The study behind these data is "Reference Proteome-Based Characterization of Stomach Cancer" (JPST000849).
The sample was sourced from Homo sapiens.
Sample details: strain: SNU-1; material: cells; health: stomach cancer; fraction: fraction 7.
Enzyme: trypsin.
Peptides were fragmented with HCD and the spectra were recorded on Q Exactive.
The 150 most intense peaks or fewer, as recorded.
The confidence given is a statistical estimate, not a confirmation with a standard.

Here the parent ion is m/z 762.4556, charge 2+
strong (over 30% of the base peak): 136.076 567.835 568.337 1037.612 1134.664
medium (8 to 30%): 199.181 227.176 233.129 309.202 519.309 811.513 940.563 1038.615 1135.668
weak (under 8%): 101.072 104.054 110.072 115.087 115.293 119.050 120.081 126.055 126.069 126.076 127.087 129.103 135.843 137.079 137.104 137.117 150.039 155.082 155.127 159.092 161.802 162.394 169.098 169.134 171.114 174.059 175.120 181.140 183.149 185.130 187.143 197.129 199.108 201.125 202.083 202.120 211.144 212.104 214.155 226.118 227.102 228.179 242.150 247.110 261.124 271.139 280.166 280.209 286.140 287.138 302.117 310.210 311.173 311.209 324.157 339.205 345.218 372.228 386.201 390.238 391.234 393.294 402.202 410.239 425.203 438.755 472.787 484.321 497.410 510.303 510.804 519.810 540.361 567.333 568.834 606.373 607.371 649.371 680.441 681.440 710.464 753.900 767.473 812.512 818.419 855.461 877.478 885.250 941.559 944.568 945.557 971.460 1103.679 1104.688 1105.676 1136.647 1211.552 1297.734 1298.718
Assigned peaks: y1 +R[+6.0201] (181.140); y2 +V (280.209); y3 +L (393.294); y4 +F (540.361); y6 +GL (710.464); y7 +T (811.513); y8 +E (940.563); y9 +P (1037.612); y9++ (519.309); y10 +P (1134.664); y10++ (567.835); y11 +Y (1297.734); y11++ (649.371); b2 +LL (227.176); b3 +Y (390.238); y9-H2O++ (510.303); b3-H2O (372.228); a2 (199.181); int(GL) (171.114); int(PE-CO) (199.108); int(PE) (227.102); int(YP-CO) (233.129); int(YP) (261.124); int(PPE) (324.157); int(PPET) (425.203); F immonium (120.081); Y immonium (136.076); Y immonium iso1 (137.079); b2 iso1 (228.179); y9-H2O++ iso1 (510.804); y9++ iso1 (519.810); y10++ iso1 (568.337); y10++ iso2 (568.834); y7 iso1 (812.512); y8 iso1 (941.559); y9 iso1 (1038.615); y10 iso1 (1135.668)
Rank 1: LLYPPETGLFLVR[+6.0201]
Est. probability: 0.90
Modified residues: a heavy SILAC label on R13; Chemical formula: C68[13C]6H116N16O18; Calculated monoisotopic mass: 1522.8855 Da; Explained intensity: 73%; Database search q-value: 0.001; From protein: Tyrosine-protein kinase CSK (CSK, P41240); Position in protein: 95-107; Precursor neutral mass: 1522.897 Da; Order not fixed by the main ion series: G8-L9